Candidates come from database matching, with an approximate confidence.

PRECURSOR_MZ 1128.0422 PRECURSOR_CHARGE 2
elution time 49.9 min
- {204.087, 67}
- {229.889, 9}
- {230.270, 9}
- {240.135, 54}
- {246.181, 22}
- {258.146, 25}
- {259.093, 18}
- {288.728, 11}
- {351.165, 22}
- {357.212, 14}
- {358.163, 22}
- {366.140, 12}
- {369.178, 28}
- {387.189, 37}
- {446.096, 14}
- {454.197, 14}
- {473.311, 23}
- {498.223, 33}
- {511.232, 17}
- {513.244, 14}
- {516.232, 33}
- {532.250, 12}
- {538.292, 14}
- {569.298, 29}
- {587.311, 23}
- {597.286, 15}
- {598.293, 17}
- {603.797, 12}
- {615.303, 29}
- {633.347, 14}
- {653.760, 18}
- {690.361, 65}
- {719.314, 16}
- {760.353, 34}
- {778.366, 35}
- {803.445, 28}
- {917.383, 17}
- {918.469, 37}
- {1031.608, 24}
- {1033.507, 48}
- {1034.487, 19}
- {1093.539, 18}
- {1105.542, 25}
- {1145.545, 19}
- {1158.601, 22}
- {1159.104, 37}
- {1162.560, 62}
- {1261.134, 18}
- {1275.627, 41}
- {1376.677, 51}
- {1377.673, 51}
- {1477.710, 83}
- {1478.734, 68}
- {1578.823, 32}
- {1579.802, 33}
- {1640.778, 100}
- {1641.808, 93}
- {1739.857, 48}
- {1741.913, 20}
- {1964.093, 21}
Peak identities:
m/z 246.181: y2 +VK
m/z 473.311: y4 +NI
m/z 633.347: y5 +C[Carbamidomethyl]
m/z 690.361: y6 +G
m/z 803.445: y7 +I
m/z 918.469: y8 +D
m/z 1033.507: y9 +D
m/z 1162.560: y10 +E
m/z 1275.627: y11 +I
m/z 1376.677: y12 +T
m/z 1477.710: y13 +T
m/z 1640.778: y14 +Y
m/z 1739.857: y15 +V
m/z 258.146: b2 +EK
m/z 387.189: b3 +E
m/z 516.232: b4 +E
m/z 615.303: b5 +V
m/z 778.366: b6 +Y
m/z 1093.539: b9 +TTI
m/z 240.135: b2-H2O
m/z 369.178: b3-H2O
m/z 498.223: b4-H2O
m/z 597.286: b5-H2O
m/z 760.353: b6-H2O
m/z 259.093: int EE
m/z 358.163: int EEV
m/z 1377.673: y12 M+1
Possible peptides:
  EKEEVYTTIEDDIGC[Carbamidomethyl]NIVK | very high
Chemical formula: C96H155N23O37S
Share of listed intensity explained: 57%
Bond coverage: 15 of 18
Species: Galleria mellonella
Measured neutral mass: 2254.070 Da
Residues whose order the peaks leave open: E1-K2, N16-I17, V18-K19

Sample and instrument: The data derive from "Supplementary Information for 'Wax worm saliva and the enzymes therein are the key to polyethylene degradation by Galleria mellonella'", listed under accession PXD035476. Sampled organism(s): Galleria mellonella. Experimental condition: material: saliva; time: larva; medium: beeswax. Enzyme used for proteolysis: trypsin. Spectra from Q Exactive HF.